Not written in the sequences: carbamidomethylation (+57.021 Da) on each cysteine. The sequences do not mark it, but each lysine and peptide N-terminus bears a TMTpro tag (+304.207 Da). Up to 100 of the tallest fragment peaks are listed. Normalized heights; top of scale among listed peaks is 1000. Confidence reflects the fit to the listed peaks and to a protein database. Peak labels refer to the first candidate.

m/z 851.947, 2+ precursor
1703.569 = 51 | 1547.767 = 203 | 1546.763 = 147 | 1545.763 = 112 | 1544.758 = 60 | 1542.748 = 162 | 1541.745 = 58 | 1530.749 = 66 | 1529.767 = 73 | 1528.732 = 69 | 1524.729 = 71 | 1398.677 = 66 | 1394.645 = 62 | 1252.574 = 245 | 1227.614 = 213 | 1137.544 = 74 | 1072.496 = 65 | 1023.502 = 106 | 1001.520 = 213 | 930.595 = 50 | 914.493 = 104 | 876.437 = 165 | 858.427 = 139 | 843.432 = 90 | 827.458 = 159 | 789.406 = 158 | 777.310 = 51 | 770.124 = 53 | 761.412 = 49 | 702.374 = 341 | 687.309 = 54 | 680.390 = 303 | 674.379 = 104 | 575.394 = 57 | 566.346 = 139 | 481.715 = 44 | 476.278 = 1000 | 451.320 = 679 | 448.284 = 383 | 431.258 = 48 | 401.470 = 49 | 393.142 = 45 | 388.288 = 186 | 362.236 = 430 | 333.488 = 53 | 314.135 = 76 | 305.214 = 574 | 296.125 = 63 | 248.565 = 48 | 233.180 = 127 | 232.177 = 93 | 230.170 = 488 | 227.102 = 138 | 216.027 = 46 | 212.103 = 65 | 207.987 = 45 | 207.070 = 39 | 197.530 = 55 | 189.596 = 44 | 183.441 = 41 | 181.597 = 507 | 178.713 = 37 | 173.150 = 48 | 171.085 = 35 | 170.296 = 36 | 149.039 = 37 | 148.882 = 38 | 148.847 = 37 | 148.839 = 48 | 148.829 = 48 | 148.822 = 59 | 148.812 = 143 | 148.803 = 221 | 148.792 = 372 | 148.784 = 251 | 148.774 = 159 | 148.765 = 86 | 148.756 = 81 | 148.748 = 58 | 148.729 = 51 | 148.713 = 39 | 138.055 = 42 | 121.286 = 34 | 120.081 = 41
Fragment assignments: 451.320 [y1+]; 566.346 [y2+]; 680.390 [y3+]; 827.458 [y4+]; 914.493 [y5+]; 1001.520 [y6+]; 1227.614 [y8+]; 362.236 [b1+]; 476.278 [b2+]; 702.374 [b4+]; 789.406 [b5+]; 876.437 [b6+]; 1023.502 [b7+]; 1137.544 [b8+]; 1252.574 [b9+]; 858.427 [b6-H2O+]; 448.284 [a2+]; 674.379 [a4+]; 761.412 [a5+]; 843.432 [prec-NH3++]; 212.103 [internal-NP]; 227.102 [internal-PE]; 296.125 [internal-PES-H2O]; 314.135 [internal-PES]; 120.081 [Imm-F]; 305.214 [tag ion]
Proposed sequence: GNPESSFNDK - 99%
Modified residues: only the fixed ones | Chemical formula: C61[13C]14H117N15[15N]4O25 | Monoisotopic mass: 1701.8819 Da | Explained intensity: 53% | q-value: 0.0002 | Taxon: Mus musculus | Precursor neutral mass: 1701.879 Da | Order taken from the database: P3-E4

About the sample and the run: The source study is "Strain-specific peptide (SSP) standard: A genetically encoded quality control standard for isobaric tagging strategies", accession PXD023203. The sample comes from Mus musculus. Experimental condition: material: liver; mixed channels: liver from 8 mouse strains (129S1/SvImJ, A/J, C57BL/6J, CAST/EiJ, NOD/ShiLtJ, NZO/HlLtJ, PWK/PhJ, WSB/EiJ). The digest was prepared with trypsin. Instrument and fragmentation method: Orbitrap Eclipse, HCD.